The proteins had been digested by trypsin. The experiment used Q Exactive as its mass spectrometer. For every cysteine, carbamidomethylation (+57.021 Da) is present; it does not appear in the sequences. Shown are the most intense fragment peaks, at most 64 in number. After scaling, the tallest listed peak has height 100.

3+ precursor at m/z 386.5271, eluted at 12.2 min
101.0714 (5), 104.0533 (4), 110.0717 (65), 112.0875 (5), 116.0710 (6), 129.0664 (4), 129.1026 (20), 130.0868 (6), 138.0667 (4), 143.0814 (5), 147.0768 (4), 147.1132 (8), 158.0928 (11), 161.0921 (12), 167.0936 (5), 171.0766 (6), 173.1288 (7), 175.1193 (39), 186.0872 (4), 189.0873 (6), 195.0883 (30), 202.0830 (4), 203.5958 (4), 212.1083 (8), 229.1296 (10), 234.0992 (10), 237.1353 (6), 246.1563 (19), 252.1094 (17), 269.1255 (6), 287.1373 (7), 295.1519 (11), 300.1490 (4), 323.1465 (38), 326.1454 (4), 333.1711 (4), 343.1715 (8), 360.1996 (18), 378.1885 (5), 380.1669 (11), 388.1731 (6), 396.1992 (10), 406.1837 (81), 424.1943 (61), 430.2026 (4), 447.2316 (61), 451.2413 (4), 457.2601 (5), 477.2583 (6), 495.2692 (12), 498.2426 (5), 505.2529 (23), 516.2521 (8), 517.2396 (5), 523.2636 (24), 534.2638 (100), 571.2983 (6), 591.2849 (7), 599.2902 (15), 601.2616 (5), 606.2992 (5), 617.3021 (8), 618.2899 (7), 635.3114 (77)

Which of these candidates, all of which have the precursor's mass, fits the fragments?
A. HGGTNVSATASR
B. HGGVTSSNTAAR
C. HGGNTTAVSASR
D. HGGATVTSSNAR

The peptide is HGGATVTSSNAR (D).

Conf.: 99%
Identified fragments: 101.07 GA-CO internal; 110.07 imm. H; 112.09 imm. R-NH3; 129.07 GA internal; 158.09 y1-NH3; 161.09 TS-CO internal; 167.09 a2; 171.08 TS-H2O internal; 175.12 y1; 186.09 NA internal; 189.09 TS internal; 195.09 b2; 202.08 SN internal; 203.60 b5-H2O++; 229.13 y2-NH3; 234.10 b3-H2O; 246.16 y2; 252.11 b3; 287.14 GGAT internal; 295.15 a4; 323.15 b4; 343.17 y3-NH3; 360.20 y3; 396.20 a5; 406.18 b5-H2O; 424.19 b5; 430.20 y4-NH3; 447.23 y4; 495.27 a6; 505.25 b6-H2O; 516.25 y5-H2O; 517.24 y5-NH3; 523.26 b6; 534.26 y5; 606.30 b7-H2O; 617.30 y6-H2O; 618.29 y6-NH3; 635.31 y6